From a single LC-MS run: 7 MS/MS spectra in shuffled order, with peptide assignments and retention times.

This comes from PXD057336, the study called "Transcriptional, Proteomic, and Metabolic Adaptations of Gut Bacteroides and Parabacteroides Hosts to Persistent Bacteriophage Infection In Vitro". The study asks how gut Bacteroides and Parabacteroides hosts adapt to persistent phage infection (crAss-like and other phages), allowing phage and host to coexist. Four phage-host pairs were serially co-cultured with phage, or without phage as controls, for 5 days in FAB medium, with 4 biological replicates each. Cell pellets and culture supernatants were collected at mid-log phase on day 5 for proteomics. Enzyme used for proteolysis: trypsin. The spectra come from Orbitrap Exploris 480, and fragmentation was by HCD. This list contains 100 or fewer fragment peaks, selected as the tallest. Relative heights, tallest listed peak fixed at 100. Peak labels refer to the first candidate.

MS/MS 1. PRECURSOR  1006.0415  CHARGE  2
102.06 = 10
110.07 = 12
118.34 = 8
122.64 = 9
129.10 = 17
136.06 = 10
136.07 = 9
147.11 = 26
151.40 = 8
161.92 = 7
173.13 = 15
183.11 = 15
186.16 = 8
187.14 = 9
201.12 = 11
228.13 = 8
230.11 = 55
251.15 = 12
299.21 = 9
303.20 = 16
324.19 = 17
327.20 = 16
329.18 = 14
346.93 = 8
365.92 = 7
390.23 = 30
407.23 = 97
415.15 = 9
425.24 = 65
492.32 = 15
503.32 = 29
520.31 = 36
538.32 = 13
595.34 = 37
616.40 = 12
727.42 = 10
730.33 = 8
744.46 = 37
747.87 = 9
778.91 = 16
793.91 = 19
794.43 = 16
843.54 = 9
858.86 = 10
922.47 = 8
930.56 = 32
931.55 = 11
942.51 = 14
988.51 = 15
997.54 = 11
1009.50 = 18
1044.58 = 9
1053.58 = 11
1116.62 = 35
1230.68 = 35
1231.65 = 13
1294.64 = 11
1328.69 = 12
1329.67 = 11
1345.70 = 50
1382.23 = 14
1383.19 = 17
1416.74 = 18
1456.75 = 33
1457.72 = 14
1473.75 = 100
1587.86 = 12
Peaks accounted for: Imm-E = 102.06, y(1)-18 = 129.10, y(1) = 147.11, internal VT-28 = 173.13, internal VT-18 = 183.11, internal VT = 201.12, internal VQ = 228.13, y(3) = 303.20, b(3) = 324.19, y(4) = 390.23, b(4)-18 = 407.23, b(4) = 425.24, y(5) = 503.32, b(5)-18 = 520.31, b(5) = 538.32, b(6) = 595.34, y(6) = 616.40, y(7) = 744.46, y(16)^2 = 793.91, y(8) = 843.54, y(9) = 930.56, parent-17^2 = 997.54, y(11) = 1116.62, y(12) = 1230.68, y(13)-17 = 1328.69, y(13) = 1345.70, y(14) = 1416.74, y(15)-17 = 1456.75, y(15) = 1473.75
Possible peptides:
1. [Gln->pyro-Glu]-QLVTLGADNGESVQILSGVK | firm
Eluted at 115.4 min

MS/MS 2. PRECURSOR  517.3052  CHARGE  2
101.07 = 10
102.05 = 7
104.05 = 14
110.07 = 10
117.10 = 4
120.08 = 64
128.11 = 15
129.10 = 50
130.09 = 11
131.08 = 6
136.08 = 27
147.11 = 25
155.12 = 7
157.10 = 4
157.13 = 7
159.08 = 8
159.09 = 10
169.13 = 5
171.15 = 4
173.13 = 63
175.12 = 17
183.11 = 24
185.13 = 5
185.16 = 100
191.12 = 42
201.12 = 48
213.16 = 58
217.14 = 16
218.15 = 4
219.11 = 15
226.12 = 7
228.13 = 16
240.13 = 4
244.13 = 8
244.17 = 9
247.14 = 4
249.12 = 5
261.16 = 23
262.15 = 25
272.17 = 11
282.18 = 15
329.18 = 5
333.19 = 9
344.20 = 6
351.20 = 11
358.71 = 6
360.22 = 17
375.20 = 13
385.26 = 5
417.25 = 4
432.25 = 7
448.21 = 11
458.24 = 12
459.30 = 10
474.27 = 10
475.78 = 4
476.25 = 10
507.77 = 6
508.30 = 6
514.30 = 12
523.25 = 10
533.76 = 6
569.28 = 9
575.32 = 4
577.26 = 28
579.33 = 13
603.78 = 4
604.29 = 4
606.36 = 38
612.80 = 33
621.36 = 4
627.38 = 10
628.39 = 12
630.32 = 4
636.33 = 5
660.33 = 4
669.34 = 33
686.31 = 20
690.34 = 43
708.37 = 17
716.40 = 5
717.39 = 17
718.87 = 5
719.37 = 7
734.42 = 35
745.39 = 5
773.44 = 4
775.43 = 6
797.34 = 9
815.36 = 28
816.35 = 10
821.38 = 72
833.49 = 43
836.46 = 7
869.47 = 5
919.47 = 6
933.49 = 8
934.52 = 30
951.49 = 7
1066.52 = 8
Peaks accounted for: Imm-Q = 101.07, Imm-F = 120.08, y(1)-18 = 129.10, y(1)-17 = 130.09, y(1) = 147.11, a(2) = 173.13, b(2)-18 = 183.11, b(2) = 201.12, y(2)-17 = 244.13, y(2) = 261.16, b(3)-18 = 282.18, internal TVQ = 329.18, y(3) = 360.22, internal VQF = 375.20, y(7)^2 = 417.25, y(4) = 459.30, internal VQFV = 474.27, internal TVQF = 476.25, parent-18^2 = 508.30, y(5) = 606.36, y(6)-17 = 717.39, y(6) = 734.42, y(7) = 833.49
Possible peptides:
1. VTVQFVVNK | firm
Another precursor seems to contribute: LVLSADDKEFVGTR (3+), giving y(1) = 175.12, b(2) = 213.16, y(3) = 333.19, y(4) = 432.25, y(5) = 579.33, y(6) = 708.37, y(7) = 836.46, y(8) = 951.49, y(9) = 1066.52
Eluted at 58.8 min

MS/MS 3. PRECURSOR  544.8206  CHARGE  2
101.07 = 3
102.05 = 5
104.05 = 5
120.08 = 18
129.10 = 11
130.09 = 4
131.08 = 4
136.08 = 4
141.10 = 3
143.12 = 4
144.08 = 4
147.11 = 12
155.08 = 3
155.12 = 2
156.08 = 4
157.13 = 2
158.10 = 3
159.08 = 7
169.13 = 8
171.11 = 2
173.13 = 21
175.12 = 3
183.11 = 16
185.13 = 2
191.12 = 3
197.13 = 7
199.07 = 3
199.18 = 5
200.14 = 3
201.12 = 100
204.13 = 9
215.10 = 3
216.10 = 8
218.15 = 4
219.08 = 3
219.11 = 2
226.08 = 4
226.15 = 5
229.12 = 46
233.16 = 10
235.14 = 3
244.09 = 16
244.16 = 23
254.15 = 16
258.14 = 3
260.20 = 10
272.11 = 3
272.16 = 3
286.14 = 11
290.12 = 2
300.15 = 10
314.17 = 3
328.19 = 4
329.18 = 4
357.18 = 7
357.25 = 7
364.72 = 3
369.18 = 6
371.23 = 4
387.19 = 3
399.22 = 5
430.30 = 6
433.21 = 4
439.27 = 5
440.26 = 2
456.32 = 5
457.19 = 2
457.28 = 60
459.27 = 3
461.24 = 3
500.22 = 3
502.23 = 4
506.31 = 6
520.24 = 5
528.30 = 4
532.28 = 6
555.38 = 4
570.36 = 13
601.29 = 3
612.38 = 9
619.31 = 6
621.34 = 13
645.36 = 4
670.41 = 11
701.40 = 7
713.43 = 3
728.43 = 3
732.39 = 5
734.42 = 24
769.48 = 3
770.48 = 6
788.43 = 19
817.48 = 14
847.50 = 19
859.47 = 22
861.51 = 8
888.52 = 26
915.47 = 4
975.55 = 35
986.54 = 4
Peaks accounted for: Imm-F = 120.08, y(1)-18 = 129.10, y(1)-17 = 130.09, y(1) = 147.11, a(2) = 173.13, b(2)-18 = 183.11, b(2) = 201.12, y(2)-18 = 226.15, y(2) = 244.16, b(3)-18 = 254.15, b(3) = 272.16, internal DVV = 314.17, y(3) = 357.25, internal AFDV = 433.21, y(4) = 456.32, internal FDVV = 461.24, y(5) = 555.38, y(6) = 670.41, b(7) = 732.39, y(7) = 817.48, y(8) = 888.52, y(9) = 975.55
Possible peptides:
1. ISAFDVVLPK | firm
Another precursor seems to contribute: DLASMIPGVGK (2+), giving y(2) = 204.13, b(2) = 229.12, b(3) = 300.15, b(4) = 387.19, y(5) = 457.28, y(6) = 570.36, y(7) = 701.40, y(8) = 788.43, y(9) = 859.47
Eluted at 87.1 min

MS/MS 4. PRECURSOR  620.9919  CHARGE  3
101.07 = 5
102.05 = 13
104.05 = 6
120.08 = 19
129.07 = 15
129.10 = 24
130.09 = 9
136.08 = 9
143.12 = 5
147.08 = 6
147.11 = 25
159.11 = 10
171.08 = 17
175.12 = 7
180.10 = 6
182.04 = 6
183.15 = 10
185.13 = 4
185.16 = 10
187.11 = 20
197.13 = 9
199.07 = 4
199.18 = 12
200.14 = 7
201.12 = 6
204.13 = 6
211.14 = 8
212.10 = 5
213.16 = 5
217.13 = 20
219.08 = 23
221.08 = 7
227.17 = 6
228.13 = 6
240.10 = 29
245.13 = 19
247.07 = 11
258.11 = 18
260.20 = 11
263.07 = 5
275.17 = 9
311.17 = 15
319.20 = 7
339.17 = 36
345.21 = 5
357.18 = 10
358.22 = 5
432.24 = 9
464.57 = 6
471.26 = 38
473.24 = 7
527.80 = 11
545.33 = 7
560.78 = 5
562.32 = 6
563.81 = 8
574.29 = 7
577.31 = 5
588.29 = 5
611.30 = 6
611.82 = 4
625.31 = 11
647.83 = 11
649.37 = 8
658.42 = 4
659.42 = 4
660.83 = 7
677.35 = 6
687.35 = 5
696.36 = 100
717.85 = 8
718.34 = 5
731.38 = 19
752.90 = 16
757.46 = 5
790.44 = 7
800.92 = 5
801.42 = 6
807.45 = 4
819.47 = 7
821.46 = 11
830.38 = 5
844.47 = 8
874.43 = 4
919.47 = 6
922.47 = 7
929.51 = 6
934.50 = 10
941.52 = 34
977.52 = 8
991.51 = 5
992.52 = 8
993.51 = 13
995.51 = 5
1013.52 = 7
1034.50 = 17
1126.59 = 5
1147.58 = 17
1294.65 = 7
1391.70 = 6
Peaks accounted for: Imm-Q = 101.07, a(1) = 102.05, Imm-F = 120.08, y(1)-18 = 129.10, y(1)-17 = 130.09, y(1) = 147.11, y(2)-18 = 200.14, y(2)-17 = 201.12, b(2)-18 = 240.10, b(2) = 258.11, y(3) = 319.20, b(3)-18 = 339.17, b(3) = 357.18, internal PFLD = 473.24, y(5) = 562.32, y(10)^2 = 574.29, y(11)^2 = 647.83, y(6) = 677.35, y(12)-18^2 = 687.35, y(12)^2 = 696.36, y(13)^2 = 752.90, y(7) = 790.44, y(8) = 919.47, y(9) = 1034.50, y(10) = 1147.58, y(11) = 1294.65, y(12) = 1391.70
Possible peptides:
1. EQVIPFLDELDKDTAK | firm
Another precursor seems to contribute: VDHKLEVPSDEANLDGLNFLAGK (4+), giving y(2) = 204.13, y(3) = 275.17, y(6) = 649.37, y(8) = 819.47, y(9) = 934.50
Eluted at 92.2 min

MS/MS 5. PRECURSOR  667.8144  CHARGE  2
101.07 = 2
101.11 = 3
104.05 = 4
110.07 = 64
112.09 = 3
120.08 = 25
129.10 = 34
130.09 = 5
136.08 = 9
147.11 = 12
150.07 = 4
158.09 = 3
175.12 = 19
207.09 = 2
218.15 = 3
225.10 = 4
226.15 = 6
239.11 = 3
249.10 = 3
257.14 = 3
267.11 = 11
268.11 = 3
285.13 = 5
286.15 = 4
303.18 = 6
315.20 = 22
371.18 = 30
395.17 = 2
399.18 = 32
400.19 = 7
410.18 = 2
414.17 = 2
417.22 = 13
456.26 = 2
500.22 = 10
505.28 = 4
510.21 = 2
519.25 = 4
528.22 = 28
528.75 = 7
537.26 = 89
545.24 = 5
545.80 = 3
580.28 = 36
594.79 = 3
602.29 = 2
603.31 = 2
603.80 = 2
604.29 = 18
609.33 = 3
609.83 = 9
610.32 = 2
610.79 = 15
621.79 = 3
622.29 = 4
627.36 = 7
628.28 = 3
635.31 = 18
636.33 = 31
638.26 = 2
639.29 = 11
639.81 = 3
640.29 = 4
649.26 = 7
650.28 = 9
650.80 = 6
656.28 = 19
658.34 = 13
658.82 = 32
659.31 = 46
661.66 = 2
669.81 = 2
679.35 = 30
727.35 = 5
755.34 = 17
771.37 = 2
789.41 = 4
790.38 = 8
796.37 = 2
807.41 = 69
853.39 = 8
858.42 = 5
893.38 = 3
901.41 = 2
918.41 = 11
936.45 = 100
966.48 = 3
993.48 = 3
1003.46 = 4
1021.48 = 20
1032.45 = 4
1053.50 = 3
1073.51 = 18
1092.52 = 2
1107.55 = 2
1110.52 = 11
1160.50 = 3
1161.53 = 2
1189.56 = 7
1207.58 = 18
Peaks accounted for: Imm-Q = 101.07, Imm-H = 110.07, Imm-R-17 = 112.09, Imm-F = 120.08, Imm-Y = 136.08, y(1)-17 = 158.09, y(1) = 175.12, internal HE-28 = 239.11, internal HE-18 = 249.10, internal FH-28 = 257.14, internal HE = 267.11, internal FH = 285.13, y(2)-17 = 286.15, y(2) = 303.18, a(4) = 371.18, internal HEQ = 395.17, b(4) = 399.18, internal FHE = 414.17, y(3) = 417.22, a(5) = 500.22, b(5)-18 = 510.21, b(5) = 528.22, y(8)-17^2 = 528.75, y(8)^2 = 537.26, y(4) = 580.28, y(9)^2 = 610.79, a(6) = 628.28, b(6)-18 = 638.26, b(6) = 656.28, y(5) = 679.35, a(7) = 727.35, b(7) = 755.34, y(6)-17 = 790.38, y(6) = 807.41, b(8) = 918.41, y(7) = 936.45, b(9) = 1032.45, y(8) = 1073.51, b(10) = 1160.50
Possible peptides:
1. GGFHEQVYNQR | firm
Another precursor seems to contribute: KPGSIGAC[Carbamidomethyl]SYPAK (2+), giving y(1) = 147.11, y(2) = 218.15, b(2) = 226.15, y(3) = 315.20, y(7) = 796.37, y(8) = 853.39, b(9) = 858.42, b(10) = 1021.48, y(10) = 1053.50, y(11) = 1110.52, b(12) = 1189.56, y(12) = 1207.58
Eluted at 38.0 min

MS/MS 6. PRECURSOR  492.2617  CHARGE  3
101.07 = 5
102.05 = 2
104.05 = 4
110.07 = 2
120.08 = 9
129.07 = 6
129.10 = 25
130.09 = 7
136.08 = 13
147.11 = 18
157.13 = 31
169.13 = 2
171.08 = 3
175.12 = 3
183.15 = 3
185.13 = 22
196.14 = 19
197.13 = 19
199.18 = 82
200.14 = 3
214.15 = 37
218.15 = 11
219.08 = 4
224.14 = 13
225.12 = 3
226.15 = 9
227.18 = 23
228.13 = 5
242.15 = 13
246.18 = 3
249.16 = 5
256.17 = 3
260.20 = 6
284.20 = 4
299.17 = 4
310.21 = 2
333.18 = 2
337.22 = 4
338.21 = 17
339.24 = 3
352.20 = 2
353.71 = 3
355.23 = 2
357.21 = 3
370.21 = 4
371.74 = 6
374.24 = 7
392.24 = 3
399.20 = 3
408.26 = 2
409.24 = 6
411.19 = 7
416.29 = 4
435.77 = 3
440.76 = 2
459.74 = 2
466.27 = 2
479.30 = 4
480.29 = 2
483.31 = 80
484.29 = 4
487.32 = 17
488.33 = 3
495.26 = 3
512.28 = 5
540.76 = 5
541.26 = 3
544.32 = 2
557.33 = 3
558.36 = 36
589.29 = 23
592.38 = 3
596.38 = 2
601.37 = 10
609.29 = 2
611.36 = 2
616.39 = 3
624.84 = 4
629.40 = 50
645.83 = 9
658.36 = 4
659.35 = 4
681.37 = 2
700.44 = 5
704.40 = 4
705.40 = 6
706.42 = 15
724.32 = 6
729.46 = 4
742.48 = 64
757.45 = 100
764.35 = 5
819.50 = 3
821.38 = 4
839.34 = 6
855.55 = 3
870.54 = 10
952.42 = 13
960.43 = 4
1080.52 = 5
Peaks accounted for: Imm-E = 102.05, Imm-F = 120.08, y(1)-18 = 129.10, y(1)-17 = 130.09, y(1) = 147.11, a(2) = 157.13, b(2) = 185.13, y(2)-18 = 200.14, y(2) = 218.15, b(6)-17^2 = 310.21, y(9)^2 = 540.76, y(10)^2 = 589.29, y(5) = 609.29, y(11)^2 = 645.83, y(6) = 724.32, y(7) = 839.34, y(8) = 952.42, y(9) = 1080.52
Possible peptides:
1. ALLPKIDDEFDAK | firm
Another precursor seems to contribute: QILAALNIK (2+), giving b(2) = 242.15, y(2) = 260.20, b(3) = 355.23, y(3) = 374.24, y(4) = 487.32, y(5) = 558.36, y(6) = 629.40, y(7) = 742.48
Eluted at 70.4 min

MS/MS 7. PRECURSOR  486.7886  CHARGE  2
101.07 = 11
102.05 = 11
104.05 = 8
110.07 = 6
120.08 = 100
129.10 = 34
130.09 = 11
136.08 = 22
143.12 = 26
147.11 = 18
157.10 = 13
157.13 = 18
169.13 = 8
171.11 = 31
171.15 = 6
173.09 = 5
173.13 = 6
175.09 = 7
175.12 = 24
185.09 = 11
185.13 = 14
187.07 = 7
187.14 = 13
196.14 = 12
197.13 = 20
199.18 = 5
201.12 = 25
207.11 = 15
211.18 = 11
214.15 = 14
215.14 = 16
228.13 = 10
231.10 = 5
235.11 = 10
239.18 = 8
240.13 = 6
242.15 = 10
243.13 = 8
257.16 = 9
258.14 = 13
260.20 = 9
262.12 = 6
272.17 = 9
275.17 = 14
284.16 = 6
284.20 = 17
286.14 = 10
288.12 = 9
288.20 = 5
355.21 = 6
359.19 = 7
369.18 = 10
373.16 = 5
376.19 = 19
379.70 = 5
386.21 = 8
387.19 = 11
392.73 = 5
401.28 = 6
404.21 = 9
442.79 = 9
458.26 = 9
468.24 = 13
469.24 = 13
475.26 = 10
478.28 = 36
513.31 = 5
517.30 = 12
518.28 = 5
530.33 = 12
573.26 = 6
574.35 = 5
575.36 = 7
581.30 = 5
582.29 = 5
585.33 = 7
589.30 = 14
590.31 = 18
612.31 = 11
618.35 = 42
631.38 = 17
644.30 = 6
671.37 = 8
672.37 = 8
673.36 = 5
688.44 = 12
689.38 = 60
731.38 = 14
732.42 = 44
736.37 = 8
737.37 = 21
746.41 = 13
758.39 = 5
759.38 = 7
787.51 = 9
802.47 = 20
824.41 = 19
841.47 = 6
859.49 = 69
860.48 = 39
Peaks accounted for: Imm-Q = 101.07, Imm-E = 102.05, y(1)-18 = 129.10, y(1)-17 = 130.09, a(2) = 143.12, y(1) = 147.11, b(2) = 171.11, y(2)-18 = 257.16, y(2)-17 = 258.14, y(2) = 275.17, b(3) = 284.20, y(3)-18 = 386.21, y(3)-17 = 387.19, y(7)-18^2 = 392.73, y(3) = 404.21, parent-17^2 = 478.28, y(4) = 517.30, y(5) = 618.35, y(6)-18 = 671.37, y(6) = 689.38, y(7) = 802.47, y(8) = 859.49
Possible peptides:
1. LGLATLEQK | firm
Another precursor seems to contribute: QLTTELLR (2+), giving y(1) = 175.12, b(2) = 242.15, y(2) = 288.20, y(3) = 401.28, y(4) = 530.33, y(5) = 631.38, y(6) = 732.42
Eluted at 58.0 min